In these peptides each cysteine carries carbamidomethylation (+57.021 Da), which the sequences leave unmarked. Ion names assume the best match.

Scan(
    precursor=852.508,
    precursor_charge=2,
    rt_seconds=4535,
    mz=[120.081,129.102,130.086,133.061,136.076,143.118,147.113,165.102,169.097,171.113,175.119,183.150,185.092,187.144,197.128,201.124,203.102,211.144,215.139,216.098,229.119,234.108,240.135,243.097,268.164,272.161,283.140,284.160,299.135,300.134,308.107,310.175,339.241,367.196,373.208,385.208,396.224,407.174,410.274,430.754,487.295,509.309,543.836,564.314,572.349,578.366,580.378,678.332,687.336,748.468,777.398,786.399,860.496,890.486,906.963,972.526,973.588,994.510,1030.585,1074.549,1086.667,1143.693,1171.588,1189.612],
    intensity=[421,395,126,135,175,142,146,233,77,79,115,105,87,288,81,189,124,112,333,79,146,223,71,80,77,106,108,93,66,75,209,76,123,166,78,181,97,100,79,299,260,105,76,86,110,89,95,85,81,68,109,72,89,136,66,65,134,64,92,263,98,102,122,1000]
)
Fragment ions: y1+ +N = 133.061 | y2+ +T = 234.108 | b2+ +GI = 171.113 | b3+ +P = 268.164 | b6+ +LKA = 580.378 | b8+ +PA = 748.468 | b11+ +PAN = 1030.585 | b12+ +L = 1143.693 | b12++ = 572.349 | y2-H2O+ = 216.098 | a2+ = 143.118
Proposed sequence: GIPLKAPAPANLILTTN
P(correct): 90%
Theoretical neutral mass: 1702.9982 Da
Residues the ladder does not order: G1-I2, L4-A6, P7-A8, P9-N11, I13-T15

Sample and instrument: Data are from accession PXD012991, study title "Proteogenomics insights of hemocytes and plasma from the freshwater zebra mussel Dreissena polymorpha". Sample origin: Dreissena polymorpha. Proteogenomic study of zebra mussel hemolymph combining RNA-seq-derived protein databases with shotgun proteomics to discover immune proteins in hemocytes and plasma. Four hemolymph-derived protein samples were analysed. Proteolysis: trypsin. Instrument = Q Exactive.